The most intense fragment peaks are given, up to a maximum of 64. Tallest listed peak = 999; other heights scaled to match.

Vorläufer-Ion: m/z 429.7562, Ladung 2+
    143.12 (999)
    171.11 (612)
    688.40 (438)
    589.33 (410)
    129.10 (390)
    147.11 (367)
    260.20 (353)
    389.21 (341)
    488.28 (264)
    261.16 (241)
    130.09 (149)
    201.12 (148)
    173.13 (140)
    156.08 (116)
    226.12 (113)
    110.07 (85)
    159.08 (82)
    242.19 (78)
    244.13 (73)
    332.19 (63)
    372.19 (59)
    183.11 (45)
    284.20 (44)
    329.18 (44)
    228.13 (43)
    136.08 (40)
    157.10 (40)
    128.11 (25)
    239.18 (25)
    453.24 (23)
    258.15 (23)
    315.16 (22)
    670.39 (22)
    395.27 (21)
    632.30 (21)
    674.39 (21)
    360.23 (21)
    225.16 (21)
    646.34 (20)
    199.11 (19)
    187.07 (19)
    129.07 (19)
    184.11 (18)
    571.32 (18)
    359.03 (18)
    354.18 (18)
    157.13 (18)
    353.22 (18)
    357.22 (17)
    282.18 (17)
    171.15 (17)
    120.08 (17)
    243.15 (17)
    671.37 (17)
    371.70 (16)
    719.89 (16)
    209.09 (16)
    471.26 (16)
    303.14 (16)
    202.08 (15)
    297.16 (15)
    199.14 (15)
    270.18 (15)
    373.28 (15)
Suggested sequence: AVVTVGANK
Chance of being right: 99%
Alternative assignments: none found
Molecular formula: C37H67N11O12
Explained intensity: 80%
Observed mass: 857.498 Da
Stretches of unproven order: A1-V2
Interpreted peaks: a2 = 143.12, b2 = 171.11, y7 = 688.40, y6 = 589.33, y1-H2O = 129.10, y1 = 147.11, y4 = 389.21, y5 = 488.28, y2 = 261.16, y1-NH3 = 130.09, int VT = 201.12, int VT-CO = 173.13, a3 = 242.19, y2-NH3 = 244.13, y3 = 332.19, y4-NH3 = 372.19, int VT-H2O = 183.11, int TVGA = 329.18, int VGA = 228.13, int VG = 157.10, int TVG = 258.15, y3-NH3 = 315.16, y7-H2O = 670.39, int GA = 129.07, y6-H2O = 571.32, b4-H2O = 353.22, int VTVG = 357.22, int VV-CO = 171.15, y2-H2O = 243.15, y7-NH3 = 671.37, y5-NH3 = 471.26, int VV = 199.14, b3 = 270.18

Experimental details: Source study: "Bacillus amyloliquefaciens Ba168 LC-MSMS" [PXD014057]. In terms of species, the sample is from Bacillus amyloliquefaciens. Enzymatic digestion was performed using trypsin. The mass spectrometer was Q Exactive.